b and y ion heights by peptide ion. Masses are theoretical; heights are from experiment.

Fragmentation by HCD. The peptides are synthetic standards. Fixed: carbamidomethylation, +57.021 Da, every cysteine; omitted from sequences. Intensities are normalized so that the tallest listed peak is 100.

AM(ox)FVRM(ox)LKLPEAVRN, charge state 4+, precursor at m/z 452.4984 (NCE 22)
133.061 3 y1
219.080 9 b2
230.137 2 y4++
289.162 2 y2
311.163 1 b5++
343.185 12 y6++
366.148 2 b3
388.230 7 y3
396.225 1 y10+++
399.727 2 y7++
407.228 3 b10+++
448.259 13 y11+++
450.242 8 b11+++
459.267 13 y4
473.921 2 b12+++
481.282 8 y12+++
530.305 100 y13+++
561.812 3 b9++
579.316 31 y14+++
588.310 3 y5
674.859 4 b11++
685.363 7 y6
710.378 1 b12++

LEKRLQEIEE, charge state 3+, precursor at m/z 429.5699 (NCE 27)
148.060 100 y1
243.134 25 b2
384.740 11 b6++
449.261 42 b7++
505.803 59 b8++
570.325 47 b9++
640.414 5 b5
768.473 17 b6
897.515 44 b7

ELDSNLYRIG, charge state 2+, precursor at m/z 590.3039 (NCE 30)
189.123 10 y2
243.134 15 b2
345.224 46 y3
469.241 5 y8++
508.288 91 y4
621.372 49 y5
672.320 3 b6
735.415 41 y6
822.447 60 y7
937.474 100 y8
1050.558 4 y9

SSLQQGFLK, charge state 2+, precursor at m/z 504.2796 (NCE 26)
147.113 31 y1
175.071 32 b2
260.197 21 y2
360.706 10 y6++
407.265 7 y3
416.214 7 b4
417.248 51 y7++
460.764 9 y8++
464.287 36 y4
592.345 67 y5
720.404 100 y6
748.362 6 b7
833.488 71 y7
920.520 9 y8

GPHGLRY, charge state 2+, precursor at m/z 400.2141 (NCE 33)
155.081 15 b2
182.081 21 y1
292.140 9 b3
309.677 3 b6++
323.177 59 y5++
338.182 3 y2
349.162 1 b4
371.703 7 y6++
451.266 6 y3
508.288 100 y4
645.347 66 y5

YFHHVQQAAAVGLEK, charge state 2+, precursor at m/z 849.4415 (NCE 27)
446.261 17 y4
448.198 64 b3
541.762 16 b9++
545.329 14 y5
585.257 23 b4
625.846 32 y12++
655.325 17 b12++
684.325 39 b5
694.376 100 y13++
1014.558 41 y10
1082.517 15 b9
1113.626 27 y11
1153.554 17 b10
1250.685 32 y12
1252.622 19 b11
1387.744 15 y13

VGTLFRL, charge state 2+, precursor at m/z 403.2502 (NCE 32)
132.102 3 y1
157.097 13 b2
258.145 4 b3
274.681 3 y4++
288.203 7 y2
337.703 1 b6++
435.271 50 y3
518.297 1 b5
548.355 28 y4
649.403 31 y5
706.425 100 y6

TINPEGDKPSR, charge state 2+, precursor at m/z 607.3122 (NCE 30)
175.119 2 y1
215.139 35 b2
329.182 20 b3
330.177 2 y6++
359.204 12 y3
394.698 4 y7++
443.225 66 y8++
487.299 18 y4
500.246 100 y9++
556.788 4 y10++
602.326 3 y5
659.347 17 y6
727.326 2 b7
788.390 7 y7
885.442 86 y8
999.485 38 y9

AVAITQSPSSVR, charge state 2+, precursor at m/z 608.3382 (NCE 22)
171.113 29 b2
175.119 6 y1
242.150 73 b3
274.187 2 y2
355.234 45 b4
361.219 2 y3
380.701 2 y7++
431.225 17 y8++
448.251 2 y4
456.282 21 b5
487.767 19 y9++
523.285 51 y10++
545.304 43 y5
572.820 4 y11++
584.340 14 b6
632.336 57 y6
671.372 13 b7
760.395 40 y7
861.442 100 y8
974.527 18 y9
1045.564 21 y10